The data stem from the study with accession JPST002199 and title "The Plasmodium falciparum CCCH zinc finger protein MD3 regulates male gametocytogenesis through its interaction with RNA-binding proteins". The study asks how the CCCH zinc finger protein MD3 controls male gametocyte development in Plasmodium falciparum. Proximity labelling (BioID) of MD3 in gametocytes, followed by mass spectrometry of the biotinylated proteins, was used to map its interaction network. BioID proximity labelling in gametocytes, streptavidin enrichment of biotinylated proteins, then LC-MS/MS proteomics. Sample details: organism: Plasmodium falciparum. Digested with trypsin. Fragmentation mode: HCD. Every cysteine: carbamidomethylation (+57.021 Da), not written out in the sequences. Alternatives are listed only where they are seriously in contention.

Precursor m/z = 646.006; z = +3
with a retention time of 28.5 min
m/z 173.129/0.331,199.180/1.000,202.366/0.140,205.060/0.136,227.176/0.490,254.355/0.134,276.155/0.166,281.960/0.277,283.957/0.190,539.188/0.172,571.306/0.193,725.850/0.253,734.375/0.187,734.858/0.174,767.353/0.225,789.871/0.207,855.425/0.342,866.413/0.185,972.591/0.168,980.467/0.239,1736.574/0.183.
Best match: LLIESGTNKNVFTENEK (90%)
PTMs: none
Elemental formula: C84H138N22O30
Monoisotopic mass: 1934.9949 Da
Explained intensity: 58%
Bonds covered: 5 of 16
Labelled peaks:
a2: 199.180
b2: 227.176
y2: 276.155
y13-NH3^2: 725.850
y6: 767.353
y14-H2O^2: 789.871
y15^2: 855.425
y7: 866.413
y8: 980.467